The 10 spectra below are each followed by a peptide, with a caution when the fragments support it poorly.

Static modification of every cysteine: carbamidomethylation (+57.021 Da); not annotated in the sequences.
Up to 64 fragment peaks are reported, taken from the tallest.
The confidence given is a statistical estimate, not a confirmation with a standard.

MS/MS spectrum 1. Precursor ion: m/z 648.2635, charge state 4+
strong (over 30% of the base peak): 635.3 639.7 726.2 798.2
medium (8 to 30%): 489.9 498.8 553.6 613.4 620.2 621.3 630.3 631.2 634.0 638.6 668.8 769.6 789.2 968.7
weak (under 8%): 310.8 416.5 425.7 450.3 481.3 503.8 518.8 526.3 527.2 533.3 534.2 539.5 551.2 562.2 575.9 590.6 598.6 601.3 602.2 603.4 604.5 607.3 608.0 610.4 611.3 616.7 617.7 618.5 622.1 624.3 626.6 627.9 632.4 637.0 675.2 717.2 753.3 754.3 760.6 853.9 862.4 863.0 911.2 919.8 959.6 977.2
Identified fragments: no assignments
Best hit: not identified
Precursor neutral mass: 2589.025 Da

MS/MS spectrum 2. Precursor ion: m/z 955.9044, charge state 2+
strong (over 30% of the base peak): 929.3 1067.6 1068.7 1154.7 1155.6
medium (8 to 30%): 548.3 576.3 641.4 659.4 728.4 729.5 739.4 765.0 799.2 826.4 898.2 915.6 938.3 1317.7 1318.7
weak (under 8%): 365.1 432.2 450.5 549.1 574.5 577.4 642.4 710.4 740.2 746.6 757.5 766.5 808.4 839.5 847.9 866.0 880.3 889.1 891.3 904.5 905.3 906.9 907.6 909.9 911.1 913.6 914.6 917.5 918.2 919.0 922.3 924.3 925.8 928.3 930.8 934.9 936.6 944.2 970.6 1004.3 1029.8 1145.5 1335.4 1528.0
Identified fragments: 576.3 [b5-H2O], 577.4 [b5-H2O iso1], 659.4 [b6-H3PO4], 739.4 [b6-H2O], 740.2 [b6-H2O iso1], 746.6 [b7-H3PO4], 757.5 [b6], 766.5 [y8], 799.2 [y16-H3PO4++], 826.4 [b7-H2O], 847.9 [y16++], 970.6 [y10], 1067.6 [y11], 1068.7 [y11 iso1], 1145.5 [b10], 1154.7 [y12], 1155.6 [y12 iso1], 1317.7 [y13], 1318.7 [y13 iso1]
Best hit: ESS(+79.97)PLYSPGFSDSTSAAK
Conf.: 90%
Elemental formula: C79H120N19O34P
Share of listed intensity explained: 53%
Organism: Mus musculus
Precursor neutral mass: 1909.794 Da

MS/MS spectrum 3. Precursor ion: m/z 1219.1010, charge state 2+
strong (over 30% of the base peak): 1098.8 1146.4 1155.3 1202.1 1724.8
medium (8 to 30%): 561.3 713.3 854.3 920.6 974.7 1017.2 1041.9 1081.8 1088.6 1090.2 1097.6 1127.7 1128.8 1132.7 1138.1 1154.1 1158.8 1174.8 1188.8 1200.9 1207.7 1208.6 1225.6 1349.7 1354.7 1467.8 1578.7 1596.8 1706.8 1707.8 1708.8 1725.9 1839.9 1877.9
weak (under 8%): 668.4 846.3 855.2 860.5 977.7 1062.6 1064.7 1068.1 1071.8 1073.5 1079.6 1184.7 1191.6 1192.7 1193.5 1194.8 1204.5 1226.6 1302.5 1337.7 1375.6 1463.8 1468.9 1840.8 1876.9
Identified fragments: 561.3 [y4], 713.3 [b6], 860.5 [y7], 920.6 [y15++], 974.7 [y8], 1017.2 [b17++], 1041.9 [y17++], 1081.8 [b18++], 1088.6 [y9], 1098.8 [y18++], 1146.4 [b19++], 1184.7 [a10], 1207.7 [y10-H2O], 1208.6 [y10-NH3], 1225.6 [y10], 1226.6 [y10 iso1], 1337.7 [y11-NH3], 1349.7 [b11], 1354.7 [y11], 1463.8 [b12], 1467.8 [y12], 1468.9 [y12 iso1], 1578.7 [y13-H2O], 1596.8 [y13], 1706.8 [y14-H2O], 1707.8 [y14-NH3], 1708.8 [y14-NH3 iso1], 1724.8 [y14], 1725.9 [y14 iso1], 1839.9 [y15], 1840.8 [y15 iso1], 1876.9 [b16]
Best hit: LQNEIDQELEHNNSLVREEK
Conf.: 99%
Elemental formula: C101H165N31O39
Share of listed intensity explained: 52%
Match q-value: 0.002
Organism: Mus musculus
Precursor neutral mass: 2436.187 Da

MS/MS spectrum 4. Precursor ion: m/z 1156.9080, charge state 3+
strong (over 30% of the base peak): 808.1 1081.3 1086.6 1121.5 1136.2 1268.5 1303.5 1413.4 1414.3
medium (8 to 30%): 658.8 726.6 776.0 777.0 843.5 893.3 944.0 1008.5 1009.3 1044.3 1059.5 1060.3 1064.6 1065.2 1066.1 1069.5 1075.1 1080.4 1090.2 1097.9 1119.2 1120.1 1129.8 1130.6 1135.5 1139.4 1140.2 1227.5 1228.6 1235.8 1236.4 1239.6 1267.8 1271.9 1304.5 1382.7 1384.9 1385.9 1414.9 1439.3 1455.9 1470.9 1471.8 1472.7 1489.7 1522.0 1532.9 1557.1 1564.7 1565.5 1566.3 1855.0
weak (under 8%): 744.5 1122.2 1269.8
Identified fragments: 744.5 [y6], 808.1 [y15++], 893.3 [y17++], 1059.5 [y9-H2O], 1060.3 [y9-H2O iso1], 1064.6 [y20++], 1086.6 [y31+++], 1121.5 [y21++], 1228.6 [b12], 1267.8 [y24++], 1303.5 [y25++], 1384.9 [y26++], 1413.4 [y27++], 1470.9 [y28++], 1564.7 [y30++], 1855.0 [b18]
Best hit: LVQSTDGYAGHVIIETVAPNSPAAM(+15.99)ADLQRGDR
Conf.: 90%
Elemental formula: C147H238N44O51S
Share of listed intensity explained: 31%
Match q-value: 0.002
Organism: Mus musculus
Precursor neutral mass: 3467.702 Da

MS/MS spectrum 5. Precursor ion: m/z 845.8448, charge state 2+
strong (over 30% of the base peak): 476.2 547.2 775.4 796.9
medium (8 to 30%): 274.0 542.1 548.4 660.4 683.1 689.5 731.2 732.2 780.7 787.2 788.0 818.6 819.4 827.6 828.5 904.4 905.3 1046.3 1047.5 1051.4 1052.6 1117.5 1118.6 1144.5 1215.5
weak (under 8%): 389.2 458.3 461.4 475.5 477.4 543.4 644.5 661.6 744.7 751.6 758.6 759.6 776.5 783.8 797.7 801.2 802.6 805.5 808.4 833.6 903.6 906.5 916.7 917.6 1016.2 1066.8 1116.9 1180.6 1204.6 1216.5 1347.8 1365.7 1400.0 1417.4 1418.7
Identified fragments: 274.0 [y2], 389.2 [y3], 458.3 [y4-H2O], 476.2 [y4], 542.1 [b5-H3PO4], 547.2 [y5], 548.4 [y5 iso1], 660.4 [y6], 661.6 [y6 iso1], 689.5 [b6-H3PO4], 732.2 [y12++], 775.4 [y7], 776.5 [y7 iso1], 787.2 [b6], 796.9 [precursor-H3PO4++], 904.4 [y8], 905.3 [y8 iso1], 1046.3 [b9-H3PO4], 1047.5 [b9-H3PO4 iso1], 1051.4 [y9], 1117.5 [b10-H3PO4], 1118.6 [b10-H3PO4 iso1], 1144.5 [b9], 1180.6 [y10], 1204.6 [b11-H3PO4], 1215.5 [b10], 1216.5 [b10 iso1], 1417.4 [b12], 1418.7 [b13-H3PO4]
Best hit: DLDS(+79.97)EFEDLASDVR
Conf.: 99%
Elemental formula: C67H104N17O32P
Share of listed intensity explained: 66%
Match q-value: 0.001
Organism: Mus musculus
Precursor neutral mass: 1689.675 Da

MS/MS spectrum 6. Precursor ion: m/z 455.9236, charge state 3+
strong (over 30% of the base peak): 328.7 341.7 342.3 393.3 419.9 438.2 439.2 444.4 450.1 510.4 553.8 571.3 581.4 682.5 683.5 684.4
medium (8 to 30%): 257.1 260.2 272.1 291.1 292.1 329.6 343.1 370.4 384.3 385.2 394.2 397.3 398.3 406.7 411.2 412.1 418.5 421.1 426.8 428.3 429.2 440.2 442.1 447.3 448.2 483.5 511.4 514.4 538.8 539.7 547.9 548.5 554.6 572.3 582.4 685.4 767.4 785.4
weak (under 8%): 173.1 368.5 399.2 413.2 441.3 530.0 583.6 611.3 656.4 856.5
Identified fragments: 260.2 [y2], 341.7 [y6++], 343.1 [b6++], 397.3 [y3], 419.9 [b8-H2O++], 429.2 [b8++], 442.1 [b4], 450.1 [precursor-H2O+++], 510.4 [y4], 511.4 [y4 iso1], 553.8 [b10++], 682.5 [y6], 683.5 [y6 iso1], 684.4 [b6], 685.4 [b6 iso1], 856.5 [b8]
Best hit: (+42.01)-VRSGKNGDLHLK
Conf.: 30%
Precursor neutral mass: 1364.749 Da

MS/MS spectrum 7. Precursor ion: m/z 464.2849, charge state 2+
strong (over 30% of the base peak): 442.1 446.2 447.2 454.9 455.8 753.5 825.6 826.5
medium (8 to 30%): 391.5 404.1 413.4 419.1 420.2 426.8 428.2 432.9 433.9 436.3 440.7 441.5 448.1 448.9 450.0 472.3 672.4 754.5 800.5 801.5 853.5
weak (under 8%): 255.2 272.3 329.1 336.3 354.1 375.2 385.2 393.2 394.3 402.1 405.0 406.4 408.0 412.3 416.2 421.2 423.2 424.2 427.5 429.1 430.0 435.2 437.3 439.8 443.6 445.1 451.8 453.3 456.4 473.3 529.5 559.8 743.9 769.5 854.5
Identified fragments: 272.3 [b3], 375.2 [y3], 428.2 [y4-H2O], 446.2 [y4], 454.9 [precursor-H2O++], 753.5 [b8], 754.5 [b8 iso1]
Best hit: ALSPLASLR
Conf.: 70%
Precursor neutral mass: 926.555 Da

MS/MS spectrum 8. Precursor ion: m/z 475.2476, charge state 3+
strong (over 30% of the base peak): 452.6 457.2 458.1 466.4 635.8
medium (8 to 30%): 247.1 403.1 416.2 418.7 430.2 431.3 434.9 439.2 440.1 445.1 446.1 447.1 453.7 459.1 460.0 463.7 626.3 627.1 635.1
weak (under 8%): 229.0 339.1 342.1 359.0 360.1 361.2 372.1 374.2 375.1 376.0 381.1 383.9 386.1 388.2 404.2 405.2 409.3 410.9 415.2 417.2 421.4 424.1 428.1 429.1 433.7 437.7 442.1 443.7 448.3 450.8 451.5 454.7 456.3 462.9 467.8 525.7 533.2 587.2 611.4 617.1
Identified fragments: 375.1 [y3], 403.1 [b8++], 446.1 [y4 or b9++], 452.6 [y9++], 533.2 [y5], 635.8 [y12++]
Best hit: GPPRIPEGSSAAER
Conf.: 75%
Precursor neutral mass: 1422.721 Da

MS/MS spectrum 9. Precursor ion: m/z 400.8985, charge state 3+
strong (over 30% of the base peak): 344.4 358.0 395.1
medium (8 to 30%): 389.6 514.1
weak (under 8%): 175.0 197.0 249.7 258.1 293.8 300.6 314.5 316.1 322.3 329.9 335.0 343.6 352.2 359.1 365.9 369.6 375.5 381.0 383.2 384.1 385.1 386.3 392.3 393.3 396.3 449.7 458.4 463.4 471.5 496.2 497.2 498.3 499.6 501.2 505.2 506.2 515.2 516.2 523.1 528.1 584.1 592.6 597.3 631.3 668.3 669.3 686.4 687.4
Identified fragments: 175.0 [y1], 343.6 [b6++], 344.4 [y6++], 358.0 [y9+++], 385.1 [y3-NH3], 395.1 [precursor-H2O+++], 496.2 [b4-H2O], 498.3 [y4-NH3], 514.1 [b4], 686.4 [b6]
Best hit: ELRDTALARR
Conf.: 75%
Precursor neutral mass: 1199.674 Da

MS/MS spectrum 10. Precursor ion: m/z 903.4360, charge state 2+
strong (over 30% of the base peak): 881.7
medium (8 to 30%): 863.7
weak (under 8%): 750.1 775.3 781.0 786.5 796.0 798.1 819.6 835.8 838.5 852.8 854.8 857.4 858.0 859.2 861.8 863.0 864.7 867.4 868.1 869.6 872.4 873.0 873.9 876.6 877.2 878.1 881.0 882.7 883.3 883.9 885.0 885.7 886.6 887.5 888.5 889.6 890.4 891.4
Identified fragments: no assignments
Best hit: unassigned
Precursor neutral mass: 1804.857 Da

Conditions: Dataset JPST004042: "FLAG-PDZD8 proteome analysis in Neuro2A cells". The sample was prepared from Mus musculus. Digestion enzyme: trypsin. The instrument in this experiment was LTQ Orbitrap. Fragment masses are of low resolution, good to about 0.5 m/z.